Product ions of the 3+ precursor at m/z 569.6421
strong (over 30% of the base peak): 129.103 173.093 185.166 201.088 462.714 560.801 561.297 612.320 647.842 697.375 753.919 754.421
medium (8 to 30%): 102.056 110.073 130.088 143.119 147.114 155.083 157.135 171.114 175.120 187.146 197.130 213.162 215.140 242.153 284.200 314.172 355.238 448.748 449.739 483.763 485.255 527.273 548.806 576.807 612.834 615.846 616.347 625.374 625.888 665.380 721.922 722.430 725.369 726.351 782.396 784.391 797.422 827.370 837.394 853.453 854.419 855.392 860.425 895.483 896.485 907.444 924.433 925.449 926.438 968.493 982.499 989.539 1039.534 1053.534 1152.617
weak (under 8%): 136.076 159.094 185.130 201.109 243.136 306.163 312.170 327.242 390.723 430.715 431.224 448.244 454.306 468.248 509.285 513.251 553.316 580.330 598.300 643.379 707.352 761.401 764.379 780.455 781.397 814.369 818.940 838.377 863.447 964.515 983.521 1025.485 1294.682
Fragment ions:
102.056  imm(E)
129.103  y_1-H2O
130.088  y_1-NH3
147.114  y_1
173.093  a_2
201.088  b_2
242.153  internal VAA
284.200  internal LVA
314.172  b_3
355.238  internal LVAA
509.285  y_4
527.273  y_9^2+
576.807  y_10^2+
612.320  y_11^2+
615.846  y_12-CH4SO^2+
616.347  y_12-CH4SO^2+ 13C
647.842  y_12^2+
665.380  y_13-CH4SO^2+
697.375  y_13^2+
707.352  y_6-H2O
721.922  y_14-CH4SO^2+
722.430  y_14-CH4SO^2+ 13C
725.369  y_6
753.919  y_14^2+
754.421  y_14^2+ 13C
853.453  y_7
982.499  y_8
989.539  y_9-CH4SO
1053.534  y_9
1152.617  y_10
1294.682  y_12
Matches:
1. AELVAAVAEKTDM[Oxidation]SKK [almost certain, 99%]
Mods: oxidation on M13; Intensity explained: 49%; Cleavages seen: 11 of 15; Protein: Bacterial DNA-binding protein (DEACI_0534, A0A8S0X396); Location: 4-19; Organism: Acididesulfobacillus acetoxydans

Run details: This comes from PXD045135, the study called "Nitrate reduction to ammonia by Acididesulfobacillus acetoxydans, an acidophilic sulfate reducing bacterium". Biological source: Acididesulfobacillus acetoxydans. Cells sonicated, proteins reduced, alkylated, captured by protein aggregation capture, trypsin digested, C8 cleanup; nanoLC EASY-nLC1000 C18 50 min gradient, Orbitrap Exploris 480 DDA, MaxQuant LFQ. Sample conditions: strain: DSM 29876; material: cells; medium: anoxic basal medium with glycerol and yeast extract; time: mid-exponential phase; treatment: nitrate as electron acceptor (20 mM nitrate). The protein sample was treated with trypsin for digestion. Recorded with HCD fragmentation (instrument: Orbitrap Exploris 480).